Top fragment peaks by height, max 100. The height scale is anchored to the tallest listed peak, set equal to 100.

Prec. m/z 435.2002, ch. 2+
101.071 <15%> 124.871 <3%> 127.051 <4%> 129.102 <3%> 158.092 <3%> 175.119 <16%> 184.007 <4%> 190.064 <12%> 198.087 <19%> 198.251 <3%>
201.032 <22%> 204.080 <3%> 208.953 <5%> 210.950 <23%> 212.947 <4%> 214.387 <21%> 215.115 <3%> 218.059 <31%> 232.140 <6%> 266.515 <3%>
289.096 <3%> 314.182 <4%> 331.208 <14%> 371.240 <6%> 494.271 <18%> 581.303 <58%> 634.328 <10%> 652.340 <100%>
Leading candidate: GC(cam)ASYVGR
Reliability: 0.99
Could also be: none in contention
Modifications: carbamidomethylation on C2 | Precursor mass error: -0.3 ppm | Intensity explained: 67% | Bonds covered: 6 of 7 | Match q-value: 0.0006 | Order taken from the database: G1-C2
Ion assignments: 158.092 is y1-NH3, 175.119 is y1, 190.064 is a2, 215.115 is y2-NH3, 218.059 is b2, 232.140 is y2, 289.096 is b3, 314.182 is y3-NH3, 331.208 is y3, 494.271 is y4, 581.303 is y5, 634.328 is y6-H2O, 652.340 is y6

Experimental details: The sample was prepared from Stylophora pistillata. Sample details: material: skeleton (cleaned skeletal powder); treatment: BS3 cross-linking; extract: EDTA-soluble skeletal organic matrix. Proteins were digested with trypsin. Source instrument: Q Exactive HF.